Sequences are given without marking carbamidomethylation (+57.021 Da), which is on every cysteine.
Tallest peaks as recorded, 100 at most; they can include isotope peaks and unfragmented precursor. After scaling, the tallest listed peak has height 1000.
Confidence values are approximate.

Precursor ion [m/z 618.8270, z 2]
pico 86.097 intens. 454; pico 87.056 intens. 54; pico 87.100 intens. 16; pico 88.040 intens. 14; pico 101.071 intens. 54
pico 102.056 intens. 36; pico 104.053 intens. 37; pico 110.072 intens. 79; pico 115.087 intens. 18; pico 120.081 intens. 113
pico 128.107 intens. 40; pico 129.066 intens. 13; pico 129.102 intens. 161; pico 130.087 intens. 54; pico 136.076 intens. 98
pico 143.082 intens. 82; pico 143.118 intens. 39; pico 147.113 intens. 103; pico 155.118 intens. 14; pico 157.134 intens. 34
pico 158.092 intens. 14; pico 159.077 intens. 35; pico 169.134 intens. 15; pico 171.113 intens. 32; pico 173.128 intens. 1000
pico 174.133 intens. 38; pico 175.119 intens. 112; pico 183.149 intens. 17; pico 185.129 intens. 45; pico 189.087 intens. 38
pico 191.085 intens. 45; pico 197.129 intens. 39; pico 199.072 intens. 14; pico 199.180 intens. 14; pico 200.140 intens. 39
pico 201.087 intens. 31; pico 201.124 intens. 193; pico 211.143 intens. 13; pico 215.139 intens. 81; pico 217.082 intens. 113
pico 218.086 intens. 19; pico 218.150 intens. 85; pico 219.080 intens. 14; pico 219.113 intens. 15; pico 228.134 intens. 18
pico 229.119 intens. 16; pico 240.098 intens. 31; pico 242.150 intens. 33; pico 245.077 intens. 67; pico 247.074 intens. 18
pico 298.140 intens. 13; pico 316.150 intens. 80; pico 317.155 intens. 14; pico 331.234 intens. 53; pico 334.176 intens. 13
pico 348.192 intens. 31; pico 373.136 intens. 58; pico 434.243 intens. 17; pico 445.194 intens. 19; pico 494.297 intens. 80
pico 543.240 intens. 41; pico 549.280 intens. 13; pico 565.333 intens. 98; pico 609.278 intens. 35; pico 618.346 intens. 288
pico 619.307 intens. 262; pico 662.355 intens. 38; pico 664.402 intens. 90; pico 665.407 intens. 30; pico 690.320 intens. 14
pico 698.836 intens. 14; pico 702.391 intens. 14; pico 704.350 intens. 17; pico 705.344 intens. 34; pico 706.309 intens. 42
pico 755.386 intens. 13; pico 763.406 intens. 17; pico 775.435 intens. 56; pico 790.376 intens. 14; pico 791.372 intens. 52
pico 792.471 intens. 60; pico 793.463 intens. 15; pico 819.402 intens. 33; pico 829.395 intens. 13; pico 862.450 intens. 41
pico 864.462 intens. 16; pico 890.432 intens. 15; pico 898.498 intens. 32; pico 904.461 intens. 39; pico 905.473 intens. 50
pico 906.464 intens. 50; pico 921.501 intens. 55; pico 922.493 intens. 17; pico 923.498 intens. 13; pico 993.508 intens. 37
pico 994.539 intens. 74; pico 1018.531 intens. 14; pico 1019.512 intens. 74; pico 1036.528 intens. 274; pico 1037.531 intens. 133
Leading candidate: SIDEQVAYLAK (99%)
Calculated monoisotopic mass: 1235.6398 Da; Bonds covered: 9 of 10; From protein: Enolase (eno, A0A3G8M187); Location: 264-274; Observed mass: 1235.639 Da; Residues whose order the peaks leave open: S1-I2
Fragment ions: a2 (173.128) | imm(L/I) (86.097) | y9 (1036.528) | b2 (201.124) | y1-H2O (129.102) | y9 isotope (1037.531) | DE-CO internal (217.082) | y1 (147.113) | imm(Y) (136.076) | y5 (565.333) | y6 (664.402) | y2 (218.150) | y4 (494.297) | b3 (316.150) | b9 (1019.512) | DE internal (245.077) | DEQ internal (373.136) | y7-NH3 (775.435) | y8 (921.501) | y1-NH3 (130.087) | imm(Q) (101.071) | y3 (331.234) | LA internal (185.129) | y2-H2O (200.140) | VA-CO internal (143.118) | a2 isotope (174.133) | imm(E) (102.056) | LA-CO internal (157.134) | VA internal (171.113) | AYL internal (348.192) | y6 isotope (665.407) | b4 (445.194) | DE-CO internal isotope (218.086) | QV internal (228.134) | ID internal (229.119) | imm(L/I) isotope (87.100) | b3 isotope (317.155) | y9-H2O (1018.531) | imm(D) (88.040) | VAY internal (334.176) | b3-H2O (298.140)

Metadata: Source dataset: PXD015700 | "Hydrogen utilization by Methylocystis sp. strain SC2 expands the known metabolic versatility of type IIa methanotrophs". This one is from Methylocystis hydrogenophila. Digestion enzyme: trypsin. Instrument = Q Exactive.